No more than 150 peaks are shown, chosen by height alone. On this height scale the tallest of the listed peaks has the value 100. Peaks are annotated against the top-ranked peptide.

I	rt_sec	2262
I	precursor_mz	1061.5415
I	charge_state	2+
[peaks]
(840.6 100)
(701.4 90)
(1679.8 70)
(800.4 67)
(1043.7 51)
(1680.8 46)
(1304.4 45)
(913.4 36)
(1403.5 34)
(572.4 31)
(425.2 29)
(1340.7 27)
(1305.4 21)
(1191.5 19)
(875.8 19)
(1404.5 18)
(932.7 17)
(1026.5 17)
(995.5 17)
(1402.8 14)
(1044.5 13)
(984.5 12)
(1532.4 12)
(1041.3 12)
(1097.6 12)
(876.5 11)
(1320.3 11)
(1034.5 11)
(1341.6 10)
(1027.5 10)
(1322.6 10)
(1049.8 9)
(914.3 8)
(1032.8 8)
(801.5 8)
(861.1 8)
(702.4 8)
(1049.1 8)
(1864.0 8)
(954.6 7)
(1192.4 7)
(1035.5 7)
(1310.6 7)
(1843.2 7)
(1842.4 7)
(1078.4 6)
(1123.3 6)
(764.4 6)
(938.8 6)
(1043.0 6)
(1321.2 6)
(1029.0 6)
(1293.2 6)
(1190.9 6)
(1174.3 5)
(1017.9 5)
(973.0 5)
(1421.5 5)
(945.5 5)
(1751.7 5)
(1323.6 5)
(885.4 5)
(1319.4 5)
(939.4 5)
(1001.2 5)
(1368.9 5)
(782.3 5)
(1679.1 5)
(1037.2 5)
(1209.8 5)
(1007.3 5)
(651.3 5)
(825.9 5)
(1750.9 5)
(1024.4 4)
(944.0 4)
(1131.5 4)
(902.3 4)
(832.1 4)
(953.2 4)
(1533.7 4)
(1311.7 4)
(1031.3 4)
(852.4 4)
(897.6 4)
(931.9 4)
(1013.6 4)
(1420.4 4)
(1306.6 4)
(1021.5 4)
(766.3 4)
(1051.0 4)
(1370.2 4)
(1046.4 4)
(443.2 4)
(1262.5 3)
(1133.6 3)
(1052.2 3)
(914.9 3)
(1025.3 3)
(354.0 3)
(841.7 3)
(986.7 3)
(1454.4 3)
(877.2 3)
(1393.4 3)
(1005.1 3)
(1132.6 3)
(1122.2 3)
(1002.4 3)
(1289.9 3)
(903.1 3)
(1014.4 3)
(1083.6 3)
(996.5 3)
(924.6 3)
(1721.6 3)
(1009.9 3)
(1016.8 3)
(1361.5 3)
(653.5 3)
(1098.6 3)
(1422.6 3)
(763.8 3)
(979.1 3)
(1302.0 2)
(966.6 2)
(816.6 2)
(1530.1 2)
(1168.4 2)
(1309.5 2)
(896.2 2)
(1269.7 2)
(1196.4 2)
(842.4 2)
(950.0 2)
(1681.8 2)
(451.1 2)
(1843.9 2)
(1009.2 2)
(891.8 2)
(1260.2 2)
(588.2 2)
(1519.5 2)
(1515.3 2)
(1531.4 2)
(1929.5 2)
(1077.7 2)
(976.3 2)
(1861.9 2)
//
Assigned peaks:
| m/z | ion |
|---|---|
| 572.4 | y4+ |
| 701.4 | y5+ +E |
| 800.4 | y6+ +V |
| 913.4 | y7+ +I |
| 1026.5 | y8+ +L |
| 1097.6 | y9+ +A |
| 1340.7 | y11+ +NE |
| 1679.8 | y14+ +PEI |
| 840.6 | y14++ |
| 1750.9 | y15+ +A |
| 875.8 | y15++ |
| 1864.0 | y16+ +L |
| 932.7 | y16++ |
| 443.2 | b4+ |
| 651.3 | b6-H2O+ |
| 764.4 | b7-H2O+ |
| 1191.5 | b11-H2O+ |
| 1843.9 | b16-NH3+ |
| 425.2 | y3+ or b4-H2O+ |
| 1322.6 | b12+ or y11-H2O+ |
| 702.4 | y5+ iso1 |
| 801.5 | y6+ iso1 |
| 914.3 | y7+ iso1 |
| 1027.5 | y8+ iso1 |
| 1098.6 | y9+ iso1 |
| 1192.4 | b11-H2O+ iso1 |
| 1341.6 | y11+ iso1 |
| 1680.8 | y14+ iso1 |
| 1751.7 | y15+ iso1 |
Best match: [+42.0106]-SELAPEINEALIVEFYSR
Probability correct: 50%
Alternative assignments: none

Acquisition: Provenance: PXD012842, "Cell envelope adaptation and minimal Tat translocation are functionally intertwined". The biological source of the sample is Bacillus subtilis subsp. subtilis. The sample was digested using trypsin. Spectra were acquired by CID fragmentation; the instrument was LTQ Orbitrap. Fragment tolerance: 0.5 m/z.